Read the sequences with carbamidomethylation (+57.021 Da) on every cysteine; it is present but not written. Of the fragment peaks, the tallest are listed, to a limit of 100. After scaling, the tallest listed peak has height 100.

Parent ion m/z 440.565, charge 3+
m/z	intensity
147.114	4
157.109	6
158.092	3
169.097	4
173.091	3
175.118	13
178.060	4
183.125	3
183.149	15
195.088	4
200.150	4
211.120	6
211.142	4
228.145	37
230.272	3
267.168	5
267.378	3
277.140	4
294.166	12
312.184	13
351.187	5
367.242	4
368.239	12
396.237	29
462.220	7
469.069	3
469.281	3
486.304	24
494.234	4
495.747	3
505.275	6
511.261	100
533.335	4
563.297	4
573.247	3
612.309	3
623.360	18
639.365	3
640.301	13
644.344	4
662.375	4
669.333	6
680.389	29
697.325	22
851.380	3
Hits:
* RAPADEGHRPLT: very strong
Modifications: none
Elemental formula: C55H90N20O18
Monoisotopic mass: 1318.6742 Da
Intensity explained: 81%
Bond coverage: 7 of 11
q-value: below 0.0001
Protein's organism: Homo sapiens
Measured neutral mass: 1318.673 Da
Annotated peaks: 169.097 is internal AP, 183.149 is internal PL-CO, 195.088 is internal GH, 200.150 is a2, 211.120 is b2-NH3, 211.142 is internal PL, 228.145 is b2, 294.166 is internal HR, 312.184 is y5 2+, 351.187 is internal GHR, 367.242 is internal RPL, 368.239 is a4, 396.237 is b4, 469.281 is y4-NH3, 486.304 is y4, 494.234 is b5-NH3, 495.747 is b9 2+, 511.261 is b5, 612.309 is a6, 623.360 is y5, 640.301 is b6, 662.375 is y6-H2O, 669.333 is a7, 680.389 is y6, 697.325 is b7

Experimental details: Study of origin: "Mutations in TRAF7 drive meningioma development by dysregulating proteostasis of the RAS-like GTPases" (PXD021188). Organism: Homo sapiens. Conditions of this sample: material: primary meningeal cells; extract: tryptic digest, total proteome. Peptides were generated by digestion with trypsin. Acquisition was done on Q Exactive HF.